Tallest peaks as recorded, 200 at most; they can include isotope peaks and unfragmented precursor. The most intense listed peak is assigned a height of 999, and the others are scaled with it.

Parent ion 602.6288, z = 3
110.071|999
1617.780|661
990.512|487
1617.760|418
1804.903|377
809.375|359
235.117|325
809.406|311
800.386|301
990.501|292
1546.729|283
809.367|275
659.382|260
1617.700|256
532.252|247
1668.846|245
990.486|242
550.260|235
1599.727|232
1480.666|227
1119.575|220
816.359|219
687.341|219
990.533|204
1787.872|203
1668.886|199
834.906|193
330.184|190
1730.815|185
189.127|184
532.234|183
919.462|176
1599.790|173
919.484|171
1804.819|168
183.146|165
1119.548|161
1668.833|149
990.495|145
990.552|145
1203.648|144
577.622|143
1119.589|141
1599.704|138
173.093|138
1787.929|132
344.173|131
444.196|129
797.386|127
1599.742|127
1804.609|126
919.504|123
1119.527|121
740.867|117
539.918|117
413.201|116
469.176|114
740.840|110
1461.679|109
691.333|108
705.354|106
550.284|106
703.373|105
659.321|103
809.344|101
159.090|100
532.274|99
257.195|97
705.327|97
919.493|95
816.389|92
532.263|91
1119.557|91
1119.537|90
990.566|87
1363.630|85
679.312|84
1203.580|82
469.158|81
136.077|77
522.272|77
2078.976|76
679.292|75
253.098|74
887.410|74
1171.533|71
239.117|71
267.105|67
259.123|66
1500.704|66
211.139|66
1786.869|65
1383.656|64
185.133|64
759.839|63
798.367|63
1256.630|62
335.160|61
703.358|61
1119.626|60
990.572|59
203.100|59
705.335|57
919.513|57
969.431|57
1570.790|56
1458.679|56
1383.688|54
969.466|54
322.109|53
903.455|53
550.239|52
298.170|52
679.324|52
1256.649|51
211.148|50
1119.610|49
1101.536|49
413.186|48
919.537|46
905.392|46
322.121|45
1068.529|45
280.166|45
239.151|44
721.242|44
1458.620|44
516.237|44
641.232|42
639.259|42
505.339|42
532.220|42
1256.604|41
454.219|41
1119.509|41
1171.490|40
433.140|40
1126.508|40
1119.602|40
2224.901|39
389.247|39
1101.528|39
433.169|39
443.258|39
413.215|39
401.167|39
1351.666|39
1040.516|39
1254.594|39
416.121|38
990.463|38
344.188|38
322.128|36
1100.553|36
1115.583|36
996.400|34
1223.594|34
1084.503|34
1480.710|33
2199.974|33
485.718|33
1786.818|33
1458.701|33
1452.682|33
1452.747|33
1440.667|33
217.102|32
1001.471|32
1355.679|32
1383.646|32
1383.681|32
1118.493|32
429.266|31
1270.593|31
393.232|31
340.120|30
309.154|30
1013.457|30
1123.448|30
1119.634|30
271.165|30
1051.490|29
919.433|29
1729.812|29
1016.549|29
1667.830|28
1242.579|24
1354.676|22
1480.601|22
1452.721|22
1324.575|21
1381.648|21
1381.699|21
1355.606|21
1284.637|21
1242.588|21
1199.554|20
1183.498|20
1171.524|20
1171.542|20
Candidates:
1) HPISDHEATLRCWALG - 50%
2) HPLSDHEATLRCWALG - 50%
Precursor neutral mass: 1804.865 Da
Peak labels (top candidate): 110.07 Imm-H; 990.51 y9; 1617.76 b14; 809.38 b14++; 235.12 b2; 800.39 b14-H2O++; 1546.73 b13; 532.25 b5-H2O; 550.26 b5; 816.36 b7; 834.91 y15++; 1730.82 b15; 189.13 y2; 919.48 y8; 1668.83 y15; 444.20 b8++; 1599.74 b14-H2O; 413.20 int PISD; 705.35 y6; 159.09 Imm-W; 1119.56 y10; 887.41 b8; 798.37 b7-H2O; 1256.63 y11; 335.16 b6-H2O++; 1458.68 y13; 1101.54 y10-H2O; 1101.53 b10; 485.72 b9-H2O++; 1440.67 y13-H2O

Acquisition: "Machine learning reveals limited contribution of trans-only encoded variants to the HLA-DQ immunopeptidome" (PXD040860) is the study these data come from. This sample is of Homo sapiens origin. HLA-DQ affinity purification with SPVL3 antibody from cell pellets, acid elution, offline C18 RP-HPLC fractionation at pH 2 (2-min fractions), with iRT peptides added; nanoLC C18 gradient, TripleTOF 5600, positive mode IDA with CID. No protease was added before measurement. Instrument | TripleTOF 5600.